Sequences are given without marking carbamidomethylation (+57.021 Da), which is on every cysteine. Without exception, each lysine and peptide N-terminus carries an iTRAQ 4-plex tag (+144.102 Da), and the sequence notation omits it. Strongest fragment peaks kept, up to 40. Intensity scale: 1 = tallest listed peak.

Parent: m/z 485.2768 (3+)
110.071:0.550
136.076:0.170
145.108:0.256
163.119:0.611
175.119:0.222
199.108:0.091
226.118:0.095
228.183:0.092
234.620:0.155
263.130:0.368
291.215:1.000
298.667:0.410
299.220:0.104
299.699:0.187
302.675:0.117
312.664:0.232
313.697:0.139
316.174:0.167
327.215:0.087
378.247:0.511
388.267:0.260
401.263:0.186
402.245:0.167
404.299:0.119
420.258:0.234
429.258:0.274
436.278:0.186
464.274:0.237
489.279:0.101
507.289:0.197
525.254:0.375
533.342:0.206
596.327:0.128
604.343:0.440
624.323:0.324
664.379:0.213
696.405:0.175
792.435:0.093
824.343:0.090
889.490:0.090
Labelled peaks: 291.215 = y1+ +K; 378.247 = y2+ +S; 507.289 = y3+ +E; 604.343 = y4+ +P; 302.675 = y4++; 234.620 = b3++ +DAH; 525.254 = b4+ +G; 263.130 = b4++; 624.323 = b5+ +V; 312.664 = b5++; 489.279 = y3-H2O+; 596.327 = a5+; 110.071 = immonium H; 145.108 = cleaved tag
What it could be: {"DAHGVLIPESK": "probable, 90%"}
Chemical formula: C59[13C]6H108N16[15N]2O19
Calculated monoisotopic mass: 1452.8180 Da
Intensity explained: 49%
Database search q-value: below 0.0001

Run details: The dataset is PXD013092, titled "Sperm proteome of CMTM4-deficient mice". The sample was taken from Mus musculus. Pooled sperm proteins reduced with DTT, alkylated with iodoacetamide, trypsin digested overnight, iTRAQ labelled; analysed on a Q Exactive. Sample details: material: sperm; itraq mix: Cmtm4 knockout and wild type. Proteins were digested with trypsin. The spectra were recorded on Q Exactive.